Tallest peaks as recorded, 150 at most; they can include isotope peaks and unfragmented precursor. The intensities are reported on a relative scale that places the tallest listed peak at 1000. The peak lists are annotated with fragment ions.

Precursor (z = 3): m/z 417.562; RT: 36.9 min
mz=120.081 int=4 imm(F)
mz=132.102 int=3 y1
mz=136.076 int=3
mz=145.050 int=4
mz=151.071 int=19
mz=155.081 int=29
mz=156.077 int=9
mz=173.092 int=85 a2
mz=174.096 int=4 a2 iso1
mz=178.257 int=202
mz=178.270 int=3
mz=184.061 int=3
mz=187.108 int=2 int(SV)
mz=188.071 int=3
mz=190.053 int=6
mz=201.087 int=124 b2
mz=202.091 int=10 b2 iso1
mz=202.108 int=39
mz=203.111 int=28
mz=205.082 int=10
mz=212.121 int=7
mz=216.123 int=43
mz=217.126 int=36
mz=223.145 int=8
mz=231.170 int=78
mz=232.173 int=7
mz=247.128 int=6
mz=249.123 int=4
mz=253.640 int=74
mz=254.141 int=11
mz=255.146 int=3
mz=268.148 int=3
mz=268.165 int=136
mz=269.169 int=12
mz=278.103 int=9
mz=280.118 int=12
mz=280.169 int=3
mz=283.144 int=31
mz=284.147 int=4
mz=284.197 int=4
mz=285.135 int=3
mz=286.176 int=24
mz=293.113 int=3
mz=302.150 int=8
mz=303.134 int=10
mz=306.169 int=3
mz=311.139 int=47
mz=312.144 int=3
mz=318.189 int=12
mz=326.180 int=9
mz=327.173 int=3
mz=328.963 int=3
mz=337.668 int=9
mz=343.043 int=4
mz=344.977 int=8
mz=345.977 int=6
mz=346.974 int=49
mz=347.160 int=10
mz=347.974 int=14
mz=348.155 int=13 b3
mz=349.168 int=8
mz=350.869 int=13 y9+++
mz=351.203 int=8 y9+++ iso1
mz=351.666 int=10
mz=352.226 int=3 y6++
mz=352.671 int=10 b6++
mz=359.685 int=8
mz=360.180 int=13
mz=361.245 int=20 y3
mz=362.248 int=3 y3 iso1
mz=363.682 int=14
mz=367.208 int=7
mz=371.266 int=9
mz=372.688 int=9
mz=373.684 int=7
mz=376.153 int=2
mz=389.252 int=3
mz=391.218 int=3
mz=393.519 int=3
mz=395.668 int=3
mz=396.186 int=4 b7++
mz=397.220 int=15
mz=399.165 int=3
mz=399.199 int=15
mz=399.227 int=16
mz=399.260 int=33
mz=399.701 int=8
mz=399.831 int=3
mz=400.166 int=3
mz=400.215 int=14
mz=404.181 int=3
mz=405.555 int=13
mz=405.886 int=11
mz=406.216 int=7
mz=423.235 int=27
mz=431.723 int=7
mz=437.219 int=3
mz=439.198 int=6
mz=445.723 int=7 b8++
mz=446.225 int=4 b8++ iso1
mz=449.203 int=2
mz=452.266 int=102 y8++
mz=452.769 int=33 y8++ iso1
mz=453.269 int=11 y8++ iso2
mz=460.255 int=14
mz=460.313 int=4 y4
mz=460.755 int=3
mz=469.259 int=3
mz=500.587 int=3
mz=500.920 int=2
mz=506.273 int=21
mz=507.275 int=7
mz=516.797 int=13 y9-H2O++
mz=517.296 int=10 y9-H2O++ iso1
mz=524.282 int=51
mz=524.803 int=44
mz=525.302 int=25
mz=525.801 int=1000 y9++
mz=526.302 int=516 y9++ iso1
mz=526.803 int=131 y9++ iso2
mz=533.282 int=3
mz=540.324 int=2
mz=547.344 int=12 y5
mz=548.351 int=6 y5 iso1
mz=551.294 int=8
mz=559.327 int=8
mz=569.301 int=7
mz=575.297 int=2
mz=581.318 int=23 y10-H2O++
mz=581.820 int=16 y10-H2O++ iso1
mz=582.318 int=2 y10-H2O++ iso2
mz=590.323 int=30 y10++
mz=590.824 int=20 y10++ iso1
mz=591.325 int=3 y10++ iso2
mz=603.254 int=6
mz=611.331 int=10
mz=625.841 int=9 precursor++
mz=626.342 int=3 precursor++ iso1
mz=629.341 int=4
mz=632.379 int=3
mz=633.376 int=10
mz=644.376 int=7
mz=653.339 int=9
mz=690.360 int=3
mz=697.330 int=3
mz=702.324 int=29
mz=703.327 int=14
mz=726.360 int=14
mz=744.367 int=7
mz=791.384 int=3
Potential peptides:
#1 AEFAERSVTKL: 0.99
Modified residues: none
Elemental formula: C55H91N15O18
Calculated mass: 1249.6667 Da
Intensity explained: 57%
Backbone bonds with an ion: 8 of 10
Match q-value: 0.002
Measured neutral mass: 1249.664 Da
Stretches of unproven order: A4-E5, T9-K10

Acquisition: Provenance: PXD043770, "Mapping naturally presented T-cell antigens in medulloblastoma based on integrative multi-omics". The sample analysed here came from Homo sapiens. Conditions of this sample: material: brain tumor tissue; clinical group: medulloblastoma; extract: HLA class I immunoprecipitation (W6/32). Enzyme: none (no digestion step). Instrument = Orbitrap Fusion Lumos; fragmentation = CID.